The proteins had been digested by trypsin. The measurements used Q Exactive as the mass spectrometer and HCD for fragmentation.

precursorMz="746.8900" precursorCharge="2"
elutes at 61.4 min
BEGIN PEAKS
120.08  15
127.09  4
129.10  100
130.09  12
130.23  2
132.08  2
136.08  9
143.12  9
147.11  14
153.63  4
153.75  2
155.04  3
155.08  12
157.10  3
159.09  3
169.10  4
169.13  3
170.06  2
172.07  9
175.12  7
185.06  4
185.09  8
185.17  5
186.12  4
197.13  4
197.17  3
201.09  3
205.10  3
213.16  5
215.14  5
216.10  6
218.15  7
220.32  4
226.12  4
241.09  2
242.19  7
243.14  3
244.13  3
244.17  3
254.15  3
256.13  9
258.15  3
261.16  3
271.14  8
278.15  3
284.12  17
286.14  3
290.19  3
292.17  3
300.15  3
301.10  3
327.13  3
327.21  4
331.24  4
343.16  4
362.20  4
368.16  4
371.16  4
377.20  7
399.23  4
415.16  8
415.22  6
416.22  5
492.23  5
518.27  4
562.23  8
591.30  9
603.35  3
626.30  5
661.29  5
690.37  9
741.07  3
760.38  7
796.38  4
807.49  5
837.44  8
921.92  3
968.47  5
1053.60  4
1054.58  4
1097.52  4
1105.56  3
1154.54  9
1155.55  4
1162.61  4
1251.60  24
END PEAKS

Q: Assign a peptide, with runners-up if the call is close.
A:
1. LKPGEMFVVDTEK [very high, 99%]

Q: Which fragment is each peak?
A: imm F at 120.08 | y1-18 at 129.10 | y1-17 at 130.09 | y1 at 147.11 | b2 at 242.19 | y2-18 at 258.15 | internal PGE at 284.12 | y3 at 377.20 | internal PGEM at 415.16 | internal VVDT at 415.22 | y4 at 492.23 | internal PGEMF at 562.23 | y5 at 591.30 | y11^2 at 626.30 | y6 at 690.37 | y7 at 837.44 | y8 at 968.47 | y9 at 1097.52 | y10 at 1154.54 | y11 at 1251.60